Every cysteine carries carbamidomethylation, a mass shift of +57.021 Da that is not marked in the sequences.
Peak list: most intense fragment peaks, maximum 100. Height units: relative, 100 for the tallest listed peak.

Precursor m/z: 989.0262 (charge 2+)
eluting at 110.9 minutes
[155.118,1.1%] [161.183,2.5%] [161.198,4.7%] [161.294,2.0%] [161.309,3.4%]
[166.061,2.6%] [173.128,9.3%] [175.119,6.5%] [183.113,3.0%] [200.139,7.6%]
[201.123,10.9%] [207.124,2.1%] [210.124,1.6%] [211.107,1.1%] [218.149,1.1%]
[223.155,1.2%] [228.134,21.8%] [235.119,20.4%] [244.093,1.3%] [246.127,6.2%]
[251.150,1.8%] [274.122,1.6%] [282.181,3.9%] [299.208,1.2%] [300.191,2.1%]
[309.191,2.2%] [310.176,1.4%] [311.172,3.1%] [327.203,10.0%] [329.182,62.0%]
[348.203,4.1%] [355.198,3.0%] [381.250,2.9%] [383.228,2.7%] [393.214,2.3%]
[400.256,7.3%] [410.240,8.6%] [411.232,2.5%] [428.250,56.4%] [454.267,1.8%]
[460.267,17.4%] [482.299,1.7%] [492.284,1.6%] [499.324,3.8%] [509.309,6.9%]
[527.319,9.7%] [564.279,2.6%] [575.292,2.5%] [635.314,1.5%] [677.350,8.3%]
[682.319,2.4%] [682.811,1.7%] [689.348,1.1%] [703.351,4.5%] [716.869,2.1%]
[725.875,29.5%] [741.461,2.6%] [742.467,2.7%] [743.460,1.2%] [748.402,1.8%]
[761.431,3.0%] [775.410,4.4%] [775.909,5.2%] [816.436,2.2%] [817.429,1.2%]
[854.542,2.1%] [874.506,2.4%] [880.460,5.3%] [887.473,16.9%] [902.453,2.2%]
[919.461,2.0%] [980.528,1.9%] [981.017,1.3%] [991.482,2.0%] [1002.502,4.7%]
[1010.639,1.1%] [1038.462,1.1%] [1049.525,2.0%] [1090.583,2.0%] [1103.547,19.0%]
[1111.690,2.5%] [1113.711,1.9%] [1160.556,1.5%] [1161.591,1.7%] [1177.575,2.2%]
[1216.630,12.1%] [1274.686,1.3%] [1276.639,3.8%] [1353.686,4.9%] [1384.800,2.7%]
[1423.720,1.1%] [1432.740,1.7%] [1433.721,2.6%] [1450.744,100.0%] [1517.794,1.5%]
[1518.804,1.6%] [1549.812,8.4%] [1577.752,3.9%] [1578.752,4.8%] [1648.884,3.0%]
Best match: TVQVVPHITDAIQDWVR, probable, 90%
Mods: none
Monoisotopic mass: 1976.0480 Da
Explained intensity: 82%
Cleavages seen: 14 of 16
Residues the ladder does not order: T1-V2, W15-V16
Explained peaks: 175.119: y1; 460.267: y3; 575.292: y4; 703.351: y5; 816.436: y6; 887.473: y7; 1002.502: y8; 1103.547: y9; 1216.630: y10; 1353.686: y11; 677.350: y11++; 1450.744: y12; 725.875: y12++; 1549.812: y13; 775.410: y13++; 1648.884: y14; 201.123: b2; 329.182: b3; 428.250: b4; 527.319: b5; 761.431: b7; 874.506: b8; 1090.583: b10; 1517.794: b14; 1432.740: y12-H2O; 1433.721: y12-NH3; 716.869: y12-H2O++; 880.460: y15-NH3++; 183.113: b2-H2O; 311.172: b3-H2O; 410.240: b4-H2O; 509.309: b5-H2O; 173.128: a2; 400.256: a4; 499.324: a5; 200.139: internal VQ-CO; 207.124: internal PH-CO; 223.155: internal HI-CO; 228.134: internal VQ; 235.119: internal PH; 244.093: internal QD; 251.150: internal HI; 327.203: internal VQV; 348.203: internal PHI; 564.279: internal PHITD; 635.314: internal PHITDA; 775.909: y13++ isotope; 1518.804: b14 isotope

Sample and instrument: Sample species: Nematostella vectensis. Peptides were generated by digestion with trypsin. The mass spectrometer used was Q Exactive, with HCD as the fragmentation method.